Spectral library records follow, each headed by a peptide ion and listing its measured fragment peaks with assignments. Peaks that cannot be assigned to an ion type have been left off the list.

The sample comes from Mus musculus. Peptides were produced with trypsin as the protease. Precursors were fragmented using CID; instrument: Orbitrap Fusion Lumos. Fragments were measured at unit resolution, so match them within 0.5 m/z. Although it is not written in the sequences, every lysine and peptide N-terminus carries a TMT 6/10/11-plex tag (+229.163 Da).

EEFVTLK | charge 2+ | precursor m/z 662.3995
[359.3,19] = b1 or y1-NH3
[376.3,47] = y1
[460.3,13] = a2
[488.3,63] = b2
[489.4,100] = y2
[490.4,13] = y2 iso1
[590.4,64] = y3
[653.6,52] = parent-H2O(2+)
[689.5,25] = y4
[734.4,32] = b4
[835.4,29] = b5
[836.4,43] = y5
[930.4,14] = b6-H2O
[948.4,34] = b6
Confidence: 99%